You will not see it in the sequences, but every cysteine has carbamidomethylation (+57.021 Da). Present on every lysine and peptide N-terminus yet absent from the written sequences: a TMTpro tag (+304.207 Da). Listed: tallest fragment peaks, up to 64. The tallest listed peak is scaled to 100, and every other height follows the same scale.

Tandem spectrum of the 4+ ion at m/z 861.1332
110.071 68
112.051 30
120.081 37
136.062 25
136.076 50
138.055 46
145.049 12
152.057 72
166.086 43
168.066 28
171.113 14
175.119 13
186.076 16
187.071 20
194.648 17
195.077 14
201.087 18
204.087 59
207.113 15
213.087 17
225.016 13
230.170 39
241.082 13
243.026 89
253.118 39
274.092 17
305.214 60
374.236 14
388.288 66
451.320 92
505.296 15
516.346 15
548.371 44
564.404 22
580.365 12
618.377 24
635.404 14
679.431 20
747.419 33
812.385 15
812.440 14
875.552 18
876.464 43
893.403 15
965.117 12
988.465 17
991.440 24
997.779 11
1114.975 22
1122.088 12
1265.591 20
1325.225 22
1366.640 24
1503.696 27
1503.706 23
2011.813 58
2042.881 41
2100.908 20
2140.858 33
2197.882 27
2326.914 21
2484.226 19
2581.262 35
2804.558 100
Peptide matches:
* AELEEMEETHPS(+79.97)DEEGEETKAESF (0.80)
* AELEEMEETHPSDEEGEET(+79.97)KAESF (0.15)
Measured neutral mass: 3440.504 Da
Fragment annotation under the best match:
ion	m/z
y1 +F	166.086
y2 +S	253.118
b2 +AE	505.296
b3 +L	618.377
b4 +E	747.419
b5 +E	876.464
b8 +MEE	1265.591
b9 +T	1366.640
b10 +H	1503.696
b14	2011.813
b15 +E	2140.858
b16 +G	2197.882
b17 +E	2326.914
b15-H3PO4	2042.881
b17-H3PO4^2+	1114.975
imm H	110.071
imm F	120.081
intact tag	305.214

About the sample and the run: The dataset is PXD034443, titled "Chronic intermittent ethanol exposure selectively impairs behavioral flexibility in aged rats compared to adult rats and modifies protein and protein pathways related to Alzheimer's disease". Species of origin: Rattus norvegicus. The sample: material: hippocampus; time: young adult (8 weeks old at start); extract: phosphopeptide enrichment; tmt mix: ethanol gavage and water gavage rats; fraction: 10. The peptides result from digestion with trypsin. Tandem mass spectra were obtained on Q Exactive HF.